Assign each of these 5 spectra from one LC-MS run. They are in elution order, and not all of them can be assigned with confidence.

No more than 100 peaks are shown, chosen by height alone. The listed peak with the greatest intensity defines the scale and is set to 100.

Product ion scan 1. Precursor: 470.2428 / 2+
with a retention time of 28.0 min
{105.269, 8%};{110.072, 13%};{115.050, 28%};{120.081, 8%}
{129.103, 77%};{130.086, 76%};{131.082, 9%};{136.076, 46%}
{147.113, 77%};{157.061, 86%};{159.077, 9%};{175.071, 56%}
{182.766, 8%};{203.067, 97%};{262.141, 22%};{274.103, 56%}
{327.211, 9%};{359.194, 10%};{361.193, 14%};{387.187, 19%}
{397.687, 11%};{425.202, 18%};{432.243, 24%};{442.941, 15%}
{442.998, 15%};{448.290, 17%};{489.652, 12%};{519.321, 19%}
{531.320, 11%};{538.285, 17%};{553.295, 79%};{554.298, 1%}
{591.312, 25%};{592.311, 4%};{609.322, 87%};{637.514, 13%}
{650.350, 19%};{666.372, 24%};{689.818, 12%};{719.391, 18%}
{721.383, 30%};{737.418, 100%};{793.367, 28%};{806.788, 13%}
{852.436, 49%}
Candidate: unassigned
Neutral mass: 938.471 Da

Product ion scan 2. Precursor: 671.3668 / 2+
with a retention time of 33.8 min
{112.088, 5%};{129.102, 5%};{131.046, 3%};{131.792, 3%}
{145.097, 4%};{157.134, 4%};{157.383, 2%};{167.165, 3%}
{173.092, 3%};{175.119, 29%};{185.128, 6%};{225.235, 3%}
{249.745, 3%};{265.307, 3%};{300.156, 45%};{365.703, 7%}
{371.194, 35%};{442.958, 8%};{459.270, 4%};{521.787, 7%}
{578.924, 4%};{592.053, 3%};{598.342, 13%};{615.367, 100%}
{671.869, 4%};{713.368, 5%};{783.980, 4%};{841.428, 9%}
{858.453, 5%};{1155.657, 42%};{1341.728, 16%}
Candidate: ADIAIQN[Deamidated]GGGLRR
Estimated probability: 0.99
Neutral mass: 1340.719 Da; Residues the ladder does not order: A1-D2, G8-R12
Matched peaks:
y1	175.12
y6	615.37
y7^2+	365.70
y8	858.45
y10^2+	521.79
y11	1155.66
b3	300.16
b4	371.19
y6-NH3	598.34
y7-NH3	713.37
y8-NH3	841.43
prec	1341.73
internal IA-CO	157.13
internal IA	185.13
immonium R-NH3	112.09

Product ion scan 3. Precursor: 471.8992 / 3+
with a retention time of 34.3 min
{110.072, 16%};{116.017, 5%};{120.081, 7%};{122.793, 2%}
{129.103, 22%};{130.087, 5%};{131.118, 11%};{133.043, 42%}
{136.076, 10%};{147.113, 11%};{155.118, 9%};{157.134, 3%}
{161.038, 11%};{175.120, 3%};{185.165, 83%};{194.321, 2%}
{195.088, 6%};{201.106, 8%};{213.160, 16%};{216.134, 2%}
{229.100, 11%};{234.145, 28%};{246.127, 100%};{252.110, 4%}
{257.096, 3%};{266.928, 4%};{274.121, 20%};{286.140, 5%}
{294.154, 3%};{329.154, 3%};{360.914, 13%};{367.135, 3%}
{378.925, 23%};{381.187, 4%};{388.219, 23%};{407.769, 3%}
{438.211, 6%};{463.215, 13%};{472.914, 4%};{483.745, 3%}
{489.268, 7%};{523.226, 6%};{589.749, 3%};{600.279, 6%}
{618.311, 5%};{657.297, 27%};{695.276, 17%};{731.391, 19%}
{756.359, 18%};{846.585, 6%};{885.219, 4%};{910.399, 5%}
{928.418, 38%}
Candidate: VLC[Carbamidomethyl]IGDVGHNDSK
Estimated probability: 0.99
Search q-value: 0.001; Neutral mass: 1412.676 Da; Residues the ladder does not order: V1-L2, C3-I4, G5-D6, N10-D11
Matched peaks:
y1	147.11
y2	234.15
y4	463.22
y5	600.28
y6	657.30
y6^2+	329.15
y7	756.36
y9	928.42
b2	213.16
y1-H2O	129.10
y1-NH3	130.09
y2-H2O	216.13
y9-H2O	910.40
a2	185.17
internal IGD	286.14
internal HND	367.14
immonium H	110.07
immonium C(cam)	133.04

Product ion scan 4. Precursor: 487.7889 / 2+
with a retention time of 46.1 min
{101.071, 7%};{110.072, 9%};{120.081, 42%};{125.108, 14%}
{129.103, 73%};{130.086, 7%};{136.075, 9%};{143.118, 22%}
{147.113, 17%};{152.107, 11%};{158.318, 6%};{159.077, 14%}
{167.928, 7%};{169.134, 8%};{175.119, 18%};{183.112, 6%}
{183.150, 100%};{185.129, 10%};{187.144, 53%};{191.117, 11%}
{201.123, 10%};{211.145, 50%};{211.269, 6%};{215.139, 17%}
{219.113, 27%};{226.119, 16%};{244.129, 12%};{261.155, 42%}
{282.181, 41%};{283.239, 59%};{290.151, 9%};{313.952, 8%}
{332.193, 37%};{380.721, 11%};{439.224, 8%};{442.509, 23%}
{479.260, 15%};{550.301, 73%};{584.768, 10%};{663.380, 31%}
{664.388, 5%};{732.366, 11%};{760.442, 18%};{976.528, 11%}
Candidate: LTPLAFANK
Estimated probability: 0.99
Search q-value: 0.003; Protein match: Multiple sugar transport system substrate-binding protein (HMPREF9195_01391, A0AA87NRL8); Protein positions: 188-196; Neutral mass: 973.563 Da; Residues the ladder does not order: L1-T2
Matched peaks:
y1	147.11
y2	261.16
y3	332.19
y4	479.26
y5	550.30
y6	663.38
y7	760.44
y7^2+	380.72
b2	215.14
y1-H2O	129.10
y1-NH3	130.09
y2-NH3	244.13
a2	187.14
internal PLA	282.18
internal AFA	290.15
immonium F	120.08
y6 iso1	664.39

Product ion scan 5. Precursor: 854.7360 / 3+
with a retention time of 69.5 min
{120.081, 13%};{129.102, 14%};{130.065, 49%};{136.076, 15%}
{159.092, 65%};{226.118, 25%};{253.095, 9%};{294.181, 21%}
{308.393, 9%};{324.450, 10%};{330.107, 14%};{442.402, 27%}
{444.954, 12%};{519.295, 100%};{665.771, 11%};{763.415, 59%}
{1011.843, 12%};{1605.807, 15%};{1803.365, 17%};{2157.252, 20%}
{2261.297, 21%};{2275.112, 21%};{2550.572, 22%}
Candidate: KDNPDFYNSGEWM[Oxidation]VVPFPQFK selected as M+1
Estimated probability: 0.50
Close rivals: KDNPDFYNSGEW[Oxidation]MVVPFPQFK selected as M+1, 0.05
Neutral mass: 2561.186 Da (M+1 peak)
Matched peaks, taking the likeliest candidate:
y2	294.18
y4	519.30
y6	763.42
y1-H2O	129.10
b2-H2O	226.12
immonium F	120.08
immonium Y	136.08
immonium W	159.09

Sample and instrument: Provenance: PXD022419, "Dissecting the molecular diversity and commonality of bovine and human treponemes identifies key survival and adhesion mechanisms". Sample details: material: cell pellet. Cleavage enzyme: trypsin. The mass spectrometer used for acquisition was Q Exactive.